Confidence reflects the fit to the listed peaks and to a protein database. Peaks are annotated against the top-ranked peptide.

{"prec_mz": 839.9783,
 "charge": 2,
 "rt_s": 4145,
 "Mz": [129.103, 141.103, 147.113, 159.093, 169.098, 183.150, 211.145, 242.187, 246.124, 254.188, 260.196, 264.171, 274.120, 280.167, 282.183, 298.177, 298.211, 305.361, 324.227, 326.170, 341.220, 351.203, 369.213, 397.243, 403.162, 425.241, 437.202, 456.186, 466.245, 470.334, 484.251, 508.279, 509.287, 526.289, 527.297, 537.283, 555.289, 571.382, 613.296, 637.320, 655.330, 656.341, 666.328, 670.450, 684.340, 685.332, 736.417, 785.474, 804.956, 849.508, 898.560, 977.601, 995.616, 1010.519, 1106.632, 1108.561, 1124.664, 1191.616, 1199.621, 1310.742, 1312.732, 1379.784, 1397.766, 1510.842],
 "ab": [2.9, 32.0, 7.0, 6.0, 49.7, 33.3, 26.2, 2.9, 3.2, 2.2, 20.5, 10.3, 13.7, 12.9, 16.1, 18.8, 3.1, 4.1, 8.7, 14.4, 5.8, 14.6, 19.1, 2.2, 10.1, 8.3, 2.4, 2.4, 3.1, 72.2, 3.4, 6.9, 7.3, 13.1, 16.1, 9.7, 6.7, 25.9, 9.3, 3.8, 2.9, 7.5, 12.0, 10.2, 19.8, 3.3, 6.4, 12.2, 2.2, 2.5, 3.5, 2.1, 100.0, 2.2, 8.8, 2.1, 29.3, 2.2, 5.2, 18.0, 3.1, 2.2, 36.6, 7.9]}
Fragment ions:
y1 +K	147.113
y2 +L	260.196
y4 +PI	470.334
y5 +T	571.382
y6 +V	670.450
y7 +D	785.474
y8 +I	898.560
y9 +P	995.616
y10 +E	1124.664
y11 +W	1310.742
y12 +S	1397.766
y13 +I	1510.842
b2 +AP	169.098
b3 +I	282.183
b4 +S	369.213
b5 +W	555.289
b6 +E	684.340
b10	1108.561
y1-H2O	129.103
y2-H2O	242.187
y9-H2O	977.601
y10-H2O	1106.632
b3-H2O	264.171
b4-H2O	351.203
b5-H2O	537.283
b6-H2O	666.328
b11-H2O	1191.616
a2	141.103
a3	254.188
a4	341.220
a5	527.297
a6	656.341
internal PI-CO	183.150
internal PI	211.145
internal SW-CO	246.124
internal SW	274.120
internal PIS-H2O	280.167
internal PIS	298.177
internal PIL	324.227
internal PID	326.170
internal SWE	403.162
internal PIDV	425.241
internal PIDVT	526.289
internal PISWE	613.296
Imm-W	159.093
Assignment: APISWEPIDVTPILK
Probability correct: 99%
Chemical formula: C80H127N17O22 | Calculated monoisotopic mass: 1677.9342 Da | Bond coverage: 12 of 14 | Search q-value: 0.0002 | Observed mass: 1677.942 Da

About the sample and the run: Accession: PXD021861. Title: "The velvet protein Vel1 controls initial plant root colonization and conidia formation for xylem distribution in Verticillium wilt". Sample origin: Verticillium dahliae JR2. Experimental condition: strain: JR2; material: vegetative mycelium; medium: potato dextrose medium; time: 72 h growth; extract: GFP-Trap affinity pull-down eluate. The digesting enzyme was trypsin. Tandem mass spectra were obtained on Q Exactive HF by means of HCD fragmentation.